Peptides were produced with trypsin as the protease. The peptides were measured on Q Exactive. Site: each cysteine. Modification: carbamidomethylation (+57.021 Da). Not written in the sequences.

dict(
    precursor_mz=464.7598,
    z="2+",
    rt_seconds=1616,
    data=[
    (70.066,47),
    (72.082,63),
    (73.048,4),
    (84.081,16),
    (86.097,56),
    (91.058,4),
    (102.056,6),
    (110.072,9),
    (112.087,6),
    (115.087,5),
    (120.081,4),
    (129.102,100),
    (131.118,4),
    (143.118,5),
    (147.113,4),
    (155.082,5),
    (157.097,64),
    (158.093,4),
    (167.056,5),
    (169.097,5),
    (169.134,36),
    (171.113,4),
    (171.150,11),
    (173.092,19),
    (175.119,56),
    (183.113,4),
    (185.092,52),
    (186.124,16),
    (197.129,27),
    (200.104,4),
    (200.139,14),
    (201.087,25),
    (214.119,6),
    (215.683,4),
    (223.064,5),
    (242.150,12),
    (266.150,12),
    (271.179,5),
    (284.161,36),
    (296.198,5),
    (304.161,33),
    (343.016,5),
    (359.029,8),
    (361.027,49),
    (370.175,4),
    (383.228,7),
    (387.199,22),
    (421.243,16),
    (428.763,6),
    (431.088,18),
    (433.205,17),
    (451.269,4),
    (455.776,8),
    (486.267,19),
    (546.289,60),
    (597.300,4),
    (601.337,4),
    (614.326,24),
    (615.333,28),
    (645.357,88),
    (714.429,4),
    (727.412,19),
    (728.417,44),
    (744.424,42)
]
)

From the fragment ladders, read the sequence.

The neutral mass of the precursor (m/z 464.7598, 2+) is 927.505 Da.

For the y series, read from the C-terminus and start from water plus a proton (19.018):
y1 175.119: +156.101 = R
y2 304.161: +129.042 = E
y3 433.205: +129.044 = E
y4 546.289: +113.084 = L/I
y5 645.357: +99.068 = V
y6 744.424: +99.067 = V
What remains between the final y ion and the whole peptide (MH+)? 184.09 = a gap (could be P + S, in either order)

b series from the N-terminal end, starting value H+ (1.007):
b2 185.092: +184.085 = a gap (could be P + S, in either order)
b3 284.161: +99.069 = V
b4 383.228: +99.067 = V

Reading, N- to C-terminus: [gap 184.085]VVLEER (unresolved stretches are given as masses). Each L may be isoleucine.

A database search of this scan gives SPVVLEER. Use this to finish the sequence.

Gap 184.085 -> SP (184.085)
Its calculated mass is 927.503 Da, and the precursor gives 927.505.

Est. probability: 99%
Peaks accounted for: 175.119 is y1, 304.161 is y2, 433.205 is y3, 546.289 is y4, 645.357 is y5, 744.424 is y6, 421.243 is y7++, 185.092 is b2, 284.161 is b3, 383.228 is b4, 158.093 is y1-NH3, 266.150 is b3-H2O, 157.097 is a2, 169.134 is internal-PV-CO, 197.129 is internal-PV, 296.198 is internal-PVV, 70.066 is imm. P, 72.082 is imm. V, 86.097 is imm. L/I, 102.056 is imm. E, 112.087 is imm. R-NH3